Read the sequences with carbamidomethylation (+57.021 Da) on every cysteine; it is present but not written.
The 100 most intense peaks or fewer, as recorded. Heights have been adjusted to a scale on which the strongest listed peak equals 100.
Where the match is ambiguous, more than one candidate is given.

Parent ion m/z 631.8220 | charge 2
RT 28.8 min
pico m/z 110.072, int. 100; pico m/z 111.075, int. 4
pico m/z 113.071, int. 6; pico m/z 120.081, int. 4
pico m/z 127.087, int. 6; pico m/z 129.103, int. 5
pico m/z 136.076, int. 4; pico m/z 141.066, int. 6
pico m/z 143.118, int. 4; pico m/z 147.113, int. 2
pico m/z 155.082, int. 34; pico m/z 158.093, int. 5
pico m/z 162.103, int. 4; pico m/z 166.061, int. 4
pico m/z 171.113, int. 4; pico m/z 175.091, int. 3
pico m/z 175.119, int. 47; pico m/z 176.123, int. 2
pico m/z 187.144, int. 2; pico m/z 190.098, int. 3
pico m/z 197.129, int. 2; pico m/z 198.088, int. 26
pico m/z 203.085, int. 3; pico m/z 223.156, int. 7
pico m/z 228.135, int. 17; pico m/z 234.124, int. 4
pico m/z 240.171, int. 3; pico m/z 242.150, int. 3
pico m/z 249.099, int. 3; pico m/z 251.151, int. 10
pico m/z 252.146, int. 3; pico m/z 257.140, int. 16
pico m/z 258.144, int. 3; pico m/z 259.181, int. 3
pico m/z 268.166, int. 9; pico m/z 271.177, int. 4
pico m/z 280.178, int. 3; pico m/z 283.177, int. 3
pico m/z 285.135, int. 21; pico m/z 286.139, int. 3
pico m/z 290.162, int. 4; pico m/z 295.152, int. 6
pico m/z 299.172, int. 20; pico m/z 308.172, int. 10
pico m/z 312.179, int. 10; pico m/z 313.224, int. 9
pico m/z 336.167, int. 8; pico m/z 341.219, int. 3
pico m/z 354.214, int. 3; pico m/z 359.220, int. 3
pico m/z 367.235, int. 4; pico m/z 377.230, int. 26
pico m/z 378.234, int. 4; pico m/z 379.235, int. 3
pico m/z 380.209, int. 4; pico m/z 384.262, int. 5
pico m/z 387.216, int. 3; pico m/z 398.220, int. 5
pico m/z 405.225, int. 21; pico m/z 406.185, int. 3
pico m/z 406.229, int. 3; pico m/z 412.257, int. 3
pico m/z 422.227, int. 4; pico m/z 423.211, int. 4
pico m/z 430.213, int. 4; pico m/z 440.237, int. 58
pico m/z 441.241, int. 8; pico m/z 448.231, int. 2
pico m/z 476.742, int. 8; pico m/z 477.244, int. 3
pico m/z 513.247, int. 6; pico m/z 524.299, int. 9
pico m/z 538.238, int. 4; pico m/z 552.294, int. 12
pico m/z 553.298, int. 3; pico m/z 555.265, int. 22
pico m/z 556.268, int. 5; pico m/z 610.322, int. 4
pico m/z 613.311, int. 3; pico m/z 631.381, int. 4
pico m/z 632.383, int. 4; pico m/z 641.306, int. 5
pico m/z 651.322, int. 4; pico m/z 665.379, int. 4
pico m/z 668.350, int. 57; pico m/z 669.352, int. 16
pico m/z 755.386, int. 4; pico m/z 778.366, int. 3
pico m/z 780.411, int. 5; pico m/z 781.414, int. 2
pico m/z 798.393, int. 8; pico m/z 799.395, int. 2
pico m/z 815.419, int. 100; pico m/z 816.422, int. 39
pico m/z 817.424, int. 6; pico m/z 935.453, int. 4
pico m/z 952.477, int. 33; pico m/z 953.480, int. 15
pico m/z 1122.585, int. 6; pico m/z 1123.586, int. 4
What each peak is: {"175.119": "y1 +R", "312.179": "y2 +H", "440.237": "y3 +Q", "555.265": "y4 +D", "668.350": "y5 +I", "815.419": "y6 +F", "952.477": "y7 +H", "476.742": "y7++", "1122.585": "y9 +GL", "141.066": "b1 +(+43.01)-P", "198.088": "b2 +G", "448.231": "b4 +LH", "158.093": "y1-NH3", "295.152": "y2-NH3", "422.227": "y3-H2O", "423.211": "y3-NH3", "538.238": "y4-NH3", "651.322": "y5-NH3", "798.393": "y6-NH3", "935.453": "y7-NH3", "113.071": "a1", "283.177": "a3", "143.118": "internal-GL-CO", "171.113": "internal-GL", "223.156": "internal-LH-CO", "251.151": "internal-LH", "257.140": "internal-HF-CO", "285.135": "internal-HF", "308.172": "internal-GLH", "398.220": "internal-LHF", "513.247": "internal-HFID", "110.072": "imm. H", "120.081": "imm. F", "111.075": "imm. H isotope", "176.123": "y1 isotope", "258.144": "internal-HF-CO isotope", "286.139": "internal-HF isotope", "441.241": "y3 isotope", "477.244": "y7++ isotope", "556.268": "y4 isotope", "669.352": "y5 isotope", "799.395": "y6-NH3 isotope", "816.422": "y6 isotope", "817.424": "y6 2nd isotope", "953.480": "y7 isotope", "1123.586": "y9 isotope"}
Call: (+43.01)-PGLHFIDQHR - 99%
PTMs: carbamylation on the N-terminus
Chemical formula: C56H83N19O15
Precursor error: -1.7 ppm
Bonds covered: 9 of 9
Source protein: Apoptosis-associated speck-like protein containing a CARD (PYCARD, Q9ULZ3)
Position in protein: 110-119
Measured neutral mass: 1261.629 Da
Stretches of unproven order: none

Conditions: organism=Homo sapiens. The digesting enzyme was trypsin. Dissociation method: HCD.